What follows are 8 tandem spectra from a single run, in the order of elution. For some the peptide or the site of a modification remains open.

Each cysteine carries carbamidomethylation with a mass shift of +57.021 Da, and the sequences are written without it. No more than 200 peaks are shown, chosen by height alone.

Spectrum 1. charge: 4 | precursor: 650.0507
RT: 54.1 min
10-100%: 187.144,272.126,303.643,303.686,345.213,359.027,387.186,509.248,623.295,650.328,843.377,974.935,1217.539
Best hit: VGDTLVIHDTGAHGFSM[Oxidation]GYNYNGR (60%)
Matched peaks:
272.126  b3
387.186  int(GDTL)
509.248  y4
623.295  y5
843.377  y7
1217.539  y11-CH4SO

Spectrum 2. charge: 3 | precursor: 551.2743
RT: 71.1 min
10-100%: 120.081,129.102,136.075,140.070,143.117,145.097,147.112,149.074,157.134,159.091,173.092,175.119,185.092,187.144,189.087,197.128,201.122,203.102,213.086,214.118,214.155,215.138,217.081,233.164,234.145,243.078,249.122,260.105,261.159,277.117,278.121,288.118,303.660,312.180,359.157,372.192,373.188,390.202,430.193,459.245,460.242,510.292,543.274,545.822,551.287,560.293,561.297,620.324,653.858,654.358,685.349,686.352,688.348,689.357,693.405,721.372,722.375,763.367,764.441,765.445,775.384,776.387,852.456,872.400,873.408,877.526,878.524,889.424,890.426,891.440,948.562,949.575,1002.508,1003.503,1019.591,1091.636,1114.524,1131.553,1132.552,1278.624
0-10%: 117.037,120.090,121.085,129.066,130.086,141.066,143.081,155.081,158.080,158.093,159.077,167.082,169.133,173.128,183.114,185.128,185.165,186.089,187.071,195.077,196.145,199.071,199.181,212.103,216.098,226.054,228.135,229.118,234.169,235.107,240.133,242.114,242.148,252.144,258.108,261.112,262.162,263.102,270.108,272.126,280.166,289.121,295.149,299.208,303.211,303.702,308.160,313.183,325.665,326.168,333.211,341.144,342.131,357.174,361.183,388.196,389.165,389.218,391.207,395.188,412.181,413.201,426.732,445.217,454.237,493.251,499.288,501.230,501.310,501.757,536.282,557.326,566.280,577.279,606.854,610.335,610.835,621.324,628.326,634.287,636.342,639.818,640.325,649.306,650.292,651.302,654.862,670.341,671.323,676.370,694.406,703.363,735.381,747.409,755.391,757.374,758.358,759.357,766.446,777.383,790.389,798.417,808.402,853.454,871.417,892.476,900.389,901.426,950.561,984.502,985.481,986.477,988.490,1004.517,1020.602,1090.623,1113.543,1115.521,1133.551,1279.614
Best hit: EFPEDILPNSPTHR (90%)
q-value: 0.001 | Order not shown by the fragments: E1-F2, E4-L7, P8-T12
Matched peaks:
120.081  imm F
121.085  imm F isotope
158.093  y1-NH3
175.119  y1
249.122  a2
277.117  b2
278.121  b2 isotope
295.149  y2-NH3
312.180  y2
313.183  y2 isotope
493.251  y4-NH3
639.818  y11²⁺
640.325  y11²⁺ isotope
688.348  y12²⁺
790.389  y7-H2O
808.402  y7

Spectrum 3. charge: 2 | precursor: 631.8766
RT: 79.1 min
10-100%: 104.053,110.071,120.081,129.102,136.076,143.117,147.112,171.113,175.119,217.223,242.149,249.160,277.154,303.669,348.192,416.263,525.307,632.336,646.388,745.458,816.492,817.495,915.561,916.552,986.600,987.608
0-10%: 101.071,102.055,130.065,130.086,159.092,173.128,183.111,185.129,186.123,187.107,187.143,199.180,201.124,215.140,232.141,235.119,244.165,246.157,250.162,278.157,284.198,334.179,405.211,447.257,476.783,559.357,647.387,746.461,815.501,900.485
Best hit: YLAVAVSSIIAR (99%)
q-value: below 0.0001 | Order not shown by the fragments: Y1-L2, S8-I10
Matched peaks:
136.076  imm Y
143.117  int(AV-CO)
171.113  int(AV)
173.128  int(SI-CO)
175.119  y1
183.111  int(SI-H2O)
185.129  int(LA)
187.107  int(VS)
201.124  int(SI)
242.149  int(AVA)
246.157  y2
249.160  a2
250.162  a2 isotope
277.154  b2
278.157  b2 isotope
284.198  int(LAV)
348.192  b3
447.257  b4
559.357  y5
646.388  y6
647.387  y6 isotope
745.458  y7
746.461  y7 isotope
816.492  y8
817.495  y8 isotope
915.561  y9
986.600  y10
987.608  y10 isotope

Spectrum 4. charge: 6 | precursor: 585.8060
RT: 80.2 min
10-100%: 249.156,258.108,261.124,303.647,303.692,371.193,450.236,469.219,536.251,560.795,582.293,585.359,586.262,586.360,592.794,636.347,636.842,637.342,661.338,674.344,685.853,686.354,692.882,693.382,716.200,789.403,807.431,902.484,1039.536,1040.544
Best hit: LM[Oxidation]VDM[Oxidation]AHIAGLVAAGLHPNPVPYAHITTTTTHK (60%)
Matched peaks:
261.124  b2
469.219  int(M[Oxidation]AHI)
536.251  b10²⁺
592.794  b11²⁺
685.853  y12²⁺
686.354  y12²⁺ isotope
789.403  y7
902.484  y8
1039.536  y9

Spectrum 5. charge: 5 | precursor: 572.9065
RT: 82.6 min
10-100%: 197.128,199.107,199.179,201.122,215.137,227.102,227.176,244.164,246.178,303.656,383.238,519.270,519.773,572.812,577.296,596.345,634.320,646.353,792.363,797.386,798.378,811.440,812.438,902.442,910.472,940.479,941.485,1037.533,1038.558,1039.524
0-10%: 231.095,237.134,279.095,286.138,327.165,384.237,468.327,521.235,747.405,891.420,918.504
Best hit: LILGSSLTELGYKDGLYPESQNVHVK (90%)
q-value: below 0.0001 | Order not shown by the fragments: L3-Y17, S20-Q21, N22-V23, V25-K26
Matched peaks:
197.128  int(LT-H2O)
199.107  int(PE-CO)
199.179  a2
201.122  int(SL)
215.137  int(LT)
227.102  int(PE)
227.176  b2
231.095  int(TE)
237.134  int(VH)
246.178  y2
286.138  int(DGL)
383.238  y3
519.270  y9²⁺
519.773  y9²⁺ isotope
596.345  y5
811.440  y7
812.438  y7 isotope
940.479  y8
941.485  y8 isotope
1037.533  y9

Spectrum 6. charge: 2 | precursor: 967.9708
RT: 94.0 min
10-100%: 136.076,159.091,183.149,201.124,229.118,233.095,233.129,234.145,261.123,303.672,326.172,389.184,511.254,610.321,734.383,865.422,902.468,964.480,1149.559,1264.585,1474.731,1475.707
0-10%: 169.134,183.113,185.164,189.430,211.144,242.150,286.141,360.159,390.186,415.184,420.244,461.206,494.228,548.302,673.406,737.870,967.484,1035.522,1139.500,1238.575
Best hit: VEMTPLDNAVMWQSVSK (99%)
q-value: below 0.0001 | Order not shown by the fragments: V1-E2, P5-L6, A9-V10, S14-V15, S16-K17
Matched peaks:
159.091  imm W
183.149  int(PL-CO)
201.124  a2
211.144  int(PL)
229.118  b2
233.095  int(MT)
234.145  y2
326.172  int(PLD)
360.159  b3
420.244  y4
461.206  b4
548.302  y5
610.321  int(PLDNAV)
734.383  y6
737.870  y13²⁺
865.422  y7
1035.522  y9
1149.559  y10
1264.585  y11
1474.731  y13
Likely interfering peptide: GDIEFEGGNIGGDWVIQK (2+), giving b3 286.141, b4 415.184, y5 673.406, y8 902.468

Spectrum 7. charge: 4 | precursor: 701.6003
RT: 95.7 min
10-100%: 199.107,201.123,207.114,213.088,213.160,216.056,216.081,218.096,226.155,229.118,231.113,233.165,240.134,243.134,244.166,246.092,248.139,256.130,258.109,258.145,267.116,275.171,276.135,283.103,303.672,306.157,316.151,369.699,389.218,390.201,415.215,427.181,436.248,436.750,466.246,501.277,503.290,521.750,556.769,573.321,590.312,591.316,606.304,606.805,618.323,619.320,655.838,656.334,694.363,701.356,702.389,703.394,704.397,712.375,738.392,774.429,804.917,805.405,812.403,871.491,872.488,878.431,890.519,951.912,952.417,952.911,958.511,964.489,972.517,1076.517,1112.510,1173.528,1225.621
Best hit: QFLGNMDKPDVDSIDGLSPAISIDQK (90%)
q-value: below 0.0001 | Order not shown by the fragments: Q1-F2, G4-L17, A20-I21, Q25-K26
Matched peaks:
248.139  a2
256.130  int(SPA)
258.145  y2-NH3
275.171  y2
276.135  b2
316.151  int(DSI)
389.218  b3
390.201  y3
415.215  int(VDSI)
427.181  int(PDVD)
436.248  y8²⁺
436.750  y8²⁺ isotope
503.290  y4
590.312  y5
591.316  y5 isotope
774.429  y7
871.491  y8
872.488  y8 isotope
878.431  y17-NH3²⁺
958.511  y9
1225.621  y12-H2O

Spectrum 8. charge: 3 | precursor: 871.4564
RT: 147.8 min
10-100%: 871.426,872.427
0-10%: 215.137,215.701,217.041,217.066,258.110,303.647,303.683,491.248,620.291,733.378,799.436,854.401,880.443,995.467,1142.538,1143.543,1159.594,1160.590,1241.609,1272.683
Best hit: VKLGLEDAGFEIVVFDFLEGEASK (90%)
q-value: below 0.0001 | Order not shown by the fragments: V1-E11, G20-K24
Matched peaks:
258.110  int(GEA)
491.248  y5
620.291  y6
733.378  y7
880.443  y8
995.467  y9
1142.538  y10
1143.543  y10 isotope
1159.594  b11
1160.590  b11 isotope
1241.609  y11
1272.683  b12

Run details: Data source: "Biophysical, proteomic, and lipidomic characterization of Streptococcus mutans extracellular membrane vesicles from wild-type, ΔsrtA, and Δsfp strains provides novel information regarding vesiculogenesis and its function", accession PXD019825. The sample was prepared from Streptococcus mutans serotype C. Sample details: material: cytoplasmic membrane; medium: Terleckyj defined medium; genotype: wild type. The protease used was trypsin. Run on Q Exactive HF.